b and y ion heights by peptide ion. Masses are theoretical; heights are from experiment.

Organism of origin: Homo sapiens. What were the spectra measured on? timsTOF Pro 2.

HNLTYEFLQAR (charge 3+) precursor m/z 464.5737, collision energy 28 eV
379.677; 999 b6++,
246.156; 790 y2,
374.215; 736 y3,
763.410; 708 y6,
365.193; 699 b3,
629.304; 690 b5,
758.347; 563 b6,
466.241; 509 b4,
487.299; 509 y4,
634.367; 490 y5,
905.415; 354 b7,
252.109; 318 b2

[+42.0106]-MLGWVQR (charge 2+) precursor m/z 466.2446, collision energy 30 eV
645.347; 999 y5,
758.431; 989 y6,
402.246; 920 y3,
287.142; 872 b2,
344.164; 764 b3,
588.325; 725 y4

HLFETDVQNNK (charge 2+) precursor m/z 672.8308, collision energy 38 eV
398.219; 999 b3,
743.336; 760 b6,
818.400; 723 y7,
1198.549; 533 b10,
503.257; 521 y4,
375.199; 509 y3,
527.261; 490 b4,
261.156; 454 y2,
842.404; 447 b7,
251.150; 429 b2,
1094.511; 417 y9,
628.309; 374 b5,
717.353; 325 y6,
602.326; 294 y5,
1207.595; 264 y10,
1084.506; 215 b9,
947.443; 141 y8,
970.463; 55 b8

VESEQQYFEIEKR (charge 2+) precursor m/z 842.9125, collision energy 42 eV
701.310; 999 b6,
573.251; 639 b5,
1240.632; 631 y9,
432.257; 623 y3,
984.515; 518 y7,
1456.707; 518 y11,
821.452; 466 y6,
1112.573; 458 y8,
1140.484; 458 b9,
674.383; 436 y5,
864.373; 300 b7,
1369.675; 270 y10,
545.341; 225 y4,
1253.568; 218 b10,
303.214; 143 y2

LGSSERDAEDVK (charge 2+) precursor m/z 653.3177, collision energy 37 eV
246.181; 999 y2,
816.385; 999 b8,
561.288; 700 y5,
1060.454; 471 b10,
745.348; 425 b7,
1048.491; 413 y9,
945.427; 264 b9,
1159.523; 230 b11

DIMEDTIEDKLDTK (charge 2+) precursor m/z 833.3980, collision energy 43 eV
604.366; 999 y5,
947.403; 968 b8,
229.118; 785 b2,
1306.637; 747 y11,
248.160; 717 y2,
1418.635; 701 b12,
1437.678; 671 y12,
1177.595; 663 y10,
848.436; 640 y7,
1062.568; 610 y9,
604.228; 564 b5,
1190.525; 503 b10,
719.393; 496 y6,
1062.430; 458 b9,
360.159; 450 b3,
1519.683; 442 b13,
705.276; 374 b6,
818.360; 359 b7,
476.271; 351 y4,
363.187; 320 y3,
489.201; 305 b4,
1303.609; 305 b11,
961.520; 267 y8

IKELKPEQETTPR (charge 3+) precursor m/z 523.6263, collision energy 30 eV
957.464; 999 y8,
664.346; 713 y11++,
479.235; 705 y8++,
599.825; 454 y10++,
728.394; 431 y12++,
474.267; 427 y4,
543.283; 381 y9++,
1198.643; 286 y10,
483.785; 252 b8++,
731.368; 252 y6,
371.229; 240 b3,
603.310; 229 y5,
272.172; 214 y2,
860.411; 210 y7,
1085.559; 145 y9,
1327.685; 126 y11,
242.186; 107 b2

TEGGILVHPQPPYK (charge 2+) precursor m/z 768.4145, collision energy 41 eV
866.452; 999 y7,
504.282; 964 y4,
1032.547; 902 b10,
407.229; 762 y3,
345.140; 745 b4,
632.340; 675 y5,
571.309; 666 b6,
1078.604; 657 y9,
729.393; 648 y6,
1305.731; 596 y12,
458.225; 579 b5,
807.436; 552 b8,
1248.710; 464 y11,
1191.688; 394 y10,
1434.774; 394 y13,
1129.600; 359 b11,
1389.716; 307 b13,
965.520; 289 y8,
670.377; 202 b7

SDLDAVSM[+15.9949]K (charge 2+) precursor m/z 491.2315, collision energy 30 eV
779.397; 999 y7,
381.180; 865 y3,
480.249; 789 y4,
688.315; 630 b7,
294.148; 621 y2,
894.424; 604 y8,
551.286; 571 y5,
502.214; 445 b5,
666.313; 361 y6

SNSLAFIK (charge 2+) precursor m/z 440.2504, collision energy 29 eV
478.302; 999 y4,
260.197; 512 y2,
289.114; 472 b3,
402.198; 457 b4,
591.386; 432 y5,
678.419; 432 y6,
407.265; 422 y3,
473.235; 286 b5,
792.461; 206 y7

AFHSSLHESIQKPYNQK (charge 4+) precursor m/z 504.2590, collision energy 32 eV
552.278; 999 y4,
455.214; 739 b8++,
443.204; 668 b4,
617.825; 652 y10++,
649.330; 652 y5,
389.216; 608 y6++,
1109.537; 434 b10,
390.693; 423 b7++,
643.320; 342 b6,
389.214; 326 y3,
909.421; 288 b8,
619.302; 282 b11++,
905.484; 282 y7,
498.730; 271 b9++,
356.172; 266 b3,
996.453; 266 b9,
1018.568; 266 y8,
686.354; 261 y11++,
1371.702; 201 y11,
325.169; 179 y5++,
530.236; 152 b5,
777.425; 130 y6,
780.379; 125 b7

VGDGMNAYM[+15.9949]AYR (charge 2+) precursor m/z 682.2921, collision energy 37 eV
338.182; 999 y2,
904.398; 999 y7,
556.255; 918 y4,
719.318; 848 y5,
1035.439; 534 y8,
1207.487; 523 y10,
808.329; 465 b8,
1092.460; 453 y9,
790.355; 430 y6

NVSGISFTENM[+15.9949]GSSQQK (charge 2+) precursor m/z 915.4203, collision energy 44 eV
358.172; 999 b4,
1125.484; 937 y10,
558.288; 917 b6,
781.351; 886 y7,
935.447; 865 b9,
1529.690; 762 y14